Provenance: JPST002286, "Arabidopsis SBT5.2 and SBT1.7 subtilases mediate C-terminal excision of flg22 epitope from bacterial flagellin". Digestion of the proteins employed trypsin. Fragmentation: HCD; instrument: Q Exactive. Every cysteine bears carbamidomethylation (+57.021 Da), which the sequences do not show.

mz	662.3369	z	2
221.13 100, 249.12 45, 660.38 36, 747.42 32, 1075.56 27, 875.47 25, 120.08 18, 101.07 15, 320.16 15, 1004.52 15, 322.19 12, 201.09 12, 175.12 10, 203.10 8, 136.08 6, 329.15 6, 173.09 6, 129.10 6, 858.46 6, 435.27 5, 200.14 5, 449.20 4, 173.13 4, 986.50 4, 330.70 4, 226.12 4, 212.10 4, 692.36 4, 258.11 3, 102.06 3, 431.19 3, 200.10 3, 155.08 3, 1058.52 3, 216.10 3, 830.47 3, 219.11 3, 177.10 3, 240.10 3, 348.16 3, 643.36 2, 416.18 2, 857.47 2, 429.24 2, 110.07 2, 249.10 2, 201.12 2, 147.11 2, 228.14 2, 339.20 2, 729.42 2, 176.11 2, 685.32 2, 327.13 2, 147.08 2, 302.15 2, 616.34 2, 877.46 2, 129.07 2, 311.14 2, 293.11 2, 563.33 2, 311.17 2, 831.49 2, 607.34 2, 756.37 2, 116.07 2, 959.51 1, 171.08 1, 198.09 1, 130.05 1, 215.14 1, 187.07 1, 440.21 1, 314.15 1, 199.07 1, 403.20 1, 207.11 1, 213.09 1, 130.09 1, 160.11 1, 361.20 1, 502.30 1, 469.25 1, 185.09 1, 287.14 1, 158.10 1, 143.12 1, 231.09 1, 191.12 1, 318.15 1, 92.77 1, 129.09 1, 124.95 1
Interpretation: TFAEQSPQIFR
Certainty: 0.99
Alternative assignments: nothing close
Chemical formula: C60H90N16O18; Precursor error: -2.0 ppm; Intensity explained: 79%; Bonds covered: 9 of 10; Observed mass: 1322.659 Da
Fragment ions: y1 = 175.12; y2 = 322.19; y3 = 435.27; y4 = 563.33; y5 = 660.38; y5 2+ = 330.70; y6 = 747.42; y7 = 875.47; y8 = 1004.52; y9 = 1075.56; b2 = 249.12; b3 = 320.16; b4 = 449.20; y1-NH3 = 158.10; y5-NH3 = 643.36; y7-H2O = 857.47; y7-NH3 = 858.46; y7-H2O 2+ = 429.24; y9-NH3 = 1058.52; b3-H2O = 302.15; b4-H2O = 431.19; a2 = 221.13; int AE-CO = 173.09; int SP = 185.09; int FA-CO = 191.12; int QS-H2O = 198.09; int AE = 201.09; int QS = 216.10; int FA = 219.11; int PQ = 226.12; int EQ-H2O = 240.10; int EQ = 258.11; int AEQ-H2O = 311.14; int AEQ = 329.15; int PQI = 339.20; int FAE = 348.16; int AEQS = 416.18; imm(Q) = 101.07; imm(E) = 102.06; imm(F) = 120.08